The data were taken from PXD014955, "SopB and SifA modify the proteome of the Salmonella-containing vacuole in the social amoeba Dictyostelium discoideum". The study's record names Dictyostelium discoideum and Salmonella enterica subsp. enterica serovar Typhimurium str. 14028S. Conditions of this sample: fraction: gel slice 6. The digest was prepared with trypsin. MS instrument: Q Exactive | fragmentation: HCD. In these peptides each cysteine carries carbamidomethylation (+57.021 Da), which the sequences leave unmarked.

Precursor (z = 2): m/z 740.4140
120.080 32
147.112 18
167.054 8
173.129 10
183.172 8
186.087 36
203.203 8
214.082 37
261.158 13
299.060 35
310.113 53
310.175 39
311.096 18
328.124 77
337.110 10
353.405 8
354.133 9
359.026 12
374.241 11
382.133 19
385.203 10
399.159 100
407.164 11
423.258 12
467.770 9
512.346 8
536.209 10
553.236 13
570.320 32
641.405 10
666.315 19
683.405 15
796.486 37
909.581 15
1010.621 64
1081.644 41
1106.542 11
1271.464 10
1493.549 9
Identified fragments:
147.112: y1
310.175: y2
423.258: y3
570.320: y4
683.405: y5
796.486: y6
909.581: y7
1010.621: y8
1081.644: y9
214.082: b2
328.124: b3
399.159: b4
310.113: b3-H2O
311.096: b3-NH3
382.133: b4-NH3
553.236: b6-H2O
666.315: b7-H2O
186.087: a2
261.158: LF internal
374.241: LLF internal
120.080: imm F
Proposed peptide: [Formyl]-NANAATILLFLYK
Estimated probability: 0.70
Measured neutral mass: 1478.813 Da